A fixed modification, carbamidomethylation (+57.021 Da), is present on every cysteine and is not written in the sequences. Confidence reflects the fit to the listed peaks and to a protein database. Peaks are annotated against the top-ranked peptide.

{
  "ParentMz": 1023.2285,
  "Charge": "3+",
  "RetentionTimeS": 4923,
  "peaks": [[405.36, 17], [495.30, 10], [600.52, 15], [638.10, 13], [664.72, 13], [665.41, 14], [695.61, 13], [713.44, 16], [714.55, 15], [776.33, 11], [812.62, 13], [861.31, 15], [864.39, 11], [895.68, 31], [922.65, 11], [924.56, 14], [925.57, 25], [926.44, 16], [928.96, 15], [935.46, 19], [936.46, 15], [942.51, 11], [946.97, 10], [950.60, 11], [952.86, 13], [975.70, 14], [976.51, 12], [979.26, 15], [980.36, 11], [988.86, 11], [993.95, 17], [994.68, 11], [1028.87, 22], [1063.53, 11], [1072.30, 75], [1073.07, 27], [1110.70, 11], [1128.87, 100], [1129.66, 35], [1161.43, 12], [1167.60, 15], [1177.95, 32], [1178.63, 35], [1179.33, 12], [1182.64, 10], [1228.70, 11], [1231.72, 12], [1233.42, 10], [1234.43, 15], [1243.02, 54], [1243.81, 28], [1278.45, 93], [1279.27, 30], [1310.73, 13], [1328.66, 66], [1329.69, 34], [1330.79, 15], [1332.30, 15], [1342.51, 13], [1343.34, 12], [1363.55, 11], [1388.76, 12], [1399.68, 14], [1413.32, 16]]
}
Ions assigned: 405.36 [y4], 864.39 [y9], 1231.72 [y12], 1328.66 [y13], 1028.87 [y20++], 1072.30 [y21++], 1128.87 [y22++], 1178.63 [y23++], 1243.02 [y24++], 1278.45 [y25++], 1342.51 [y26++], 952.86 [y28+++], 713.44 [b7], 925.57 [b9], 1332.30 [b26++], 1310.73 [y13-H2O], 495.30 [b5-H2O], 994.68 [b10-H2O], 926.44 [b9 iso1], 1329.69 [y13 iso1]
First choice: VIATKAEVLSPVVSVFVPPRNSLSGDGNSK
Estimated probability: 0.90
PTMs: none; Formula: C136H227N37O43; Monoisotopic mass: 3066.6713 Da; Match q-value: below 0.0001; Protein: Ig mu chain C region (G5E513)

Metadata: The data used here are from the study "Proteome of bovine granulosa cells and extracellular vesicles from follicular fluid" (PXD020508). Taxon: Bos taurus. Experimental condition: material: follicular fluid extracellular vesicles; setting: small antral follicles 3-6 mm; extract: SDS-PAGE 10 bands, in-gel trypsin digest. The sample was digested using trypsin. Which instrument? LTQ Orbitrap Velos. Expect fragment mass errors of up to 0.5 m/z.